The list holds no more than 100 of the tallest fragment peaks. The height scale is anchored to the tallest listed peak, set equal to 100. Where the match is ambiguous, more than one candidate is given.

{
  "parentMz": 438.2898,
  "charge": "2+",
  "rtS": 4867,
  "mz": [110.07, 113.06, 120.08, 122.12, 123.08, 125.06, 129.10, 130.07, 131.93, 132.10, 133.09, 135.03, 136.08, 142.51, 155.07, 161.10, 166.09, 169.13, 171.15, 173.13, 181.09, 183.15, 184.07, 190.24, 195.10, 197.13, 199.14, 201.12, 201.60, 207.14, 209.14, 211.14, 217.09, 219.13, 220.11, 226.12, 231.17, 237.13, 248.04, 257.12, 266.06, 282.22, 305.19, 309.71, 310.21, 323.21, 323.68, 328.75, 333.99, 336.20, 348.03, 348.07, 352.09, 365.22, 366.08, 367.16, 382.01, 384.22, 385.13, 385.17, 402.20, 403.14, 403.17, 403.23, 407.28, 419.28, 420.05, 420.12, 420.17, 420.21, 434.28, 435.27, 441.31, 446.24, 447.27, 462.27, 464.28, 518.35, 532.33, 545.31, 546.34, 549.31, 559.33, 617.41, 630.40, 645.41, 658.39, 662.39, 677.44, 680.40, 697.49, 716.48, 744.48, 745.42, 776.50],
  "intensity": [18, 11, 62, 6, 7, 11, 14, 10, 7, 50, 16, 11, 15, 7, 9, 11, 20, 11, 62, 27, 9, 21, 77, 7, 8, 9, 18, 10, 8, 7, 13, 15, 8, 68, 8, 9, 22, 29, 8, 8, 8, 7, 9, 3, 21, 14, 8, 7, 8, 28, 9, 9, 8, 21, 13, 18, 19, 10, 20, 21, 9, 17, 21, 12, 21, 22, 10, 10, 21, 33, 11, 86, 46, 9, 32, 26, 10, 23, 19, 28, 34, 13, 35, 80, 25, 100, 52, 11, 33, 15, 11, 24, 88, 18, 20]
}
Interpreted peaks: y1 +L = 132.10 | y2 +V = 231.17 | y4 +PL = 441.31 | y6 +VH = 677.44 | y7 +V = 776.50 | b2 +VV = 199.14 | b4 +VH = 435.27 | b5 +P = 532.33 | b6 +L = 645.41 | b6++ = 323.21 | b7 +V = 744.48 | a2 = 171.15 | a4 = 407.28 | a6 = 617.41 | a7 = 716.48 | int(PLV) = 310.21 | int(VVH) = 336.20 | int(VHPL) = 447.27 | Imm-H = 110.07
Match: VVVHPLVL
Chance of being right: 98%
PTMs: none | Chemical formula: C43H74N10O9 | Bonds covered: 6 of 7 | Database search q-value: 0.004 | Source protein: 26S proteasome non-ATPase regulatory subunit 7 (PSMD7, P51665) | Species: Homo sapiens

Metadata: Origin (species): Homo sapiens. Sample conditions: material: primary tumor tissue (colon); clinical group: mucinous adenocarcinoma; extract: HLA class I peptides (W6/32 immunoprecipitation). The peptides were measured without protease digestion. The mass spectrometer was Orbitrap Ascend.